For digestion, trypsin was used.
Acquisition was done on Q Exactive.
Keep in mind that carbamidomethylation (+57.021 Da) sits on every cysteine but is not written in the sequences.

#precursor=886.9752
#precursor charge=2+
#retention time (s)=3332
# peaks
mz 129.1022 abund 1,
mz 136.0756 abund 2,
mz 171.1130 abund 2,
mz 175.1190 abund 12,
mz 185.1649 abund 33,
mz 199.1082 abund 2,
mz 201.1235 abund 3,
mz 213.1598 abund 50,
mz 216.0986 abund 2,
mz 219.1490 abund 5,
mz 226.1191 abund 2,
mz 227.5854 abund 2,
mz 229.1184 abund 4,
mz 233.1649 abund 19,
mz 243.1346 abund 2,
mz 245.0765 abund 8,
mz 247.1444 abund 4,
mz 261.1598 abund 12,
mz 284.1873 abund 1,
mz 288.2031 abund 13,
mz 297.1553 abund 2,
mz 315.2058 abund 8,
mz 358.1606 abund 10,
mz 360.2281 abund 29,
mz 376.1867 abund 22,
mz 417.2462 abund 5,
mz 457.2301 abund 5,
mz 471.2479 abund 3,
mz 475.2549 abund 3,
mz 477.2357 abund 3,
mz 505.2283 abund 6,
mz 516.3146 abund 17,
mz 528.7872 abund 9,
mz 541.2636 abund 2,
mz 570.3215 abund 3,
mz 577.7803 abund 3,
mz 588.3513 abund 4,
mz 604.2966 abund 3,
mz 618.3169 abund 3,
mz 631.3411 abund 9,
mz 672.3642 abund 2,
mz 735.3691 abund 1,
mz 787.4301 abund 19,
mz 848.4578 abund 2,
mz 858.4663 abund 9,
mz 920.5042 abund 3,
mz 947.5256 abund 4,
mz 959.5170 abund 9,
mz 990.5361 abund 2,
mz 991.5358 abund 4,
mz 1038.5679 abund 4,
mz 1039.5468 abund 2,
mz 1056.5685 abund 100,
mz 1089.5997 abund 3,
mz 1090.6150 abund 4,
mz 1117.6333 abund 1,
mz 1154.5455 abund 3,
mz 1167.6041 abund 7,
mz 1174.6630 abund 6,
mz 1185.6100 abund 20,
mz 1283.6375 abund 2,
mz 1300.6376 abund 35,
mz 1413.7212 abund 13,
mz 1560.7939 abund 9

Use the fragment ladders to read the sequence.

The precursor ion at m/z 886.9752 carries charge 2+, so its neutral mass is 1771.936 Da.

y ladder, read from the C-terminal end, beginning with water plus a proton (19.018):
y1 175.1190: +156.1012 = R
y2 288.2031: +113.0841 = L/I
y3 417.2462: +129.0431 = E
y4 516.3146: +99.0684 = V
y5 631.3411: +115.0265 = D
y 787.4301: +156.0890 = a gap (could be R, or G + V, in either order)
y 858.4663: +71.0362 = A
y 959.5170: +101.0507 = T
y 1056.5685: +97.0515 = P
y 1185.6100: +129.0415 = E
y 1300.6376: +115.0276 = D
y 1413.7212: +113.0836 = L/I
y 1560.7939: +147.0727 = F
Going from the last y ion to the whole peptide (MH+): 212.15 = a gap (could be L/I + V, in either order)

b ladder (N-terminus first), start = proton (1.007):
b2 213.1598: +212.1525 = a gap (could be L/I + V, in either order)
b3 360.2281: +147.0683 = F

Sequence with mass gaps: [212.1525]FLDEPTA[156.0890]DVELR. L is written for L/I.

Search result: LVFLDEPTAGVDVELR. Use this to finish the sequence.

LV accounts for the 212.1525 gap (calc. 212.152).
GV accounts for the 156.0890 gap (calc. 156.090).
Peptide mass: 1771.936 Da (calculated).

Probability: 99%
Assigned peaks: 1056.5685 is y10, 213.1598 is b2, 1300.6376 is y12, 185.1649 is a2, 360.2281 is b3, 376.1867 is int FLD, 1185.6100 is y11, 787.4301 is y7, 233.1649 is int FL-CO, 516.3146 is y4, 288.2031 is y2, 1413.7212 is y13, 261.1598 is int FL, 175.1190 is y1, 358.1606 is int LDE, 1560.7939 is y14, 528.7872 is y10 2+, 959.5170 is y9, 858.4663 is y8, 631.3411 is y5, 245.0765 is int DE, 1167.6041 is y11-H2O, 505.2283 is int FLDE, 457.2301 is int DVEL, 417.2462 is y3, 219.1490 is int VF-CO, 247.1444 is int VF, 229.1184 is int LD, 201.1235 is int LD-CO, 475.2549 is int VFLD, 541.2636 is int PTAGVD, 243.1346 is int EL, 171.1130 is int PT-CO, 1039.5468 is y10-NH3, 199.1082 is int PT